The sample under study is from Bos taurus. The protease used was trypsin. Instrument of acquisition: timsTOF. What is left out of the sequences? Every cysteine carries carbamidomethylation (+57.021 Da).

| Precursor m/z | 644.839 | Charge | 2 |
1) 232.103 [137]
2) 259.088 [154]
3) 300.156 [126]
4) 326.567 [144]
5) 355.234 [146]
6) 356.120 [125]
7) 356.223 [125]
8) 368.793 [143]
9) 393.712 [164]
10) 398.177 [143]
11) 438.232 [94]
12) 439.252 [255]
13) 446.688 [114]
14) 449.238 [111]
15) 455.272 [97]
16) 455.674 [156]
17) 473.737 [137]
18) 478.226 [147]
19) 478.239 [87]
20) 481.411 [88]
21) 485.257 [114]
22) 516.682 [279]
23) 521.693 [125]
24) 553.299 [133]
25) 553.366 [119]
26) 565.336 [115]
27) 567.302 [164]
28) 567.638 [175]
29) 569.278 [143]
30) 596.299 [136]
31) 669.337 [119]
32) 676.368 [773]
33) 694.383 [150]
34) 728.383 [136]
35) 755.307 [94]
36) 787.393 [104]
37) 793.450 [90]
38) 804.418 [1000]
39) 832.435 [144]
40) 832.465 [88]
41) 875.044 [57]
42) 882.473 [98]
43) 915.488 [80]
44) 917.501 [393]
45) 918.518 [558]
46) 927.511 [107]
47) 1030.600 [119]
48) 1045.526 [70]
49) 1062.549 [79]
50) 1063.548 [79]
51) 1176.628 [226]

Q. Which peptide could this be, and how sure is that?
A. EELLQVVEAMK
Conf.: almost certain, 99%
Alternatives: n/a

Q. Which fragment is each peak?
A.
b2: 259.088
internal-VEA: 300.156
internal-LLQ: 355.234
y7-H2O²⁺: 393.712
y4: 478.239
b4: 485.257
b5-NH3: 596.299
y6: 676.368
b6-H2O: 694.383
y7-NH3: 787.393
b7-H2O: 793.450
y7: 804.418
y8: 917.501
y9: 1030.600

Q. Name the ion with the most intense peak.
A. m/z 804.418 is assigned as y7, that is, the last 7 residues (QVVEAMK), charge 1+.